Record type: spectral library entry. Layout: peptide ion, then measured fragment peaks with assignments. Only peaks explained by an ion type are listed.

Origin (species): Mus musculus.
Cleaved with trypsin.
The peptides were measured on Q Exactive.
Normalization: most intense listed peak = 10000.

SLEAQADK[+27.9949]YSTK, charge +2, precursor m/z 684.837
```
147.113   217 "y1"
173.129   10000 "a2"
183.076   839 "int EA-H2O"
200.103   310 "int AQ"
201.087   278 "int EA"
201.123   4297 "b2"
248.160   409 "y2"
272.124   433 "int DK[+27.9949]"
315.129   289 "int QAD"
330.166   1420 "b3"
335.192   2188 "y3"
343.161   1046 "int ADK[+27.9949]"
383.192   321 "b4-H2O"
401.204   286 "b4"
475.733   306 "y8-H2O++"
480.245   226 "y4-H2O"
498.256   1697 "y4"
654.346   2739 "y5"
769.372   2240 "y6"
840.414   5000 "y7"
950.460   412 "y8-H2O"
951.448   1815 "y8-NH3"
968.470   2063 "y8"
1039.504   4038 "y9"
1150.539   405 "y10-H2O"
1168.548   2129 "y10"
```
Confidence: highly likely, 90%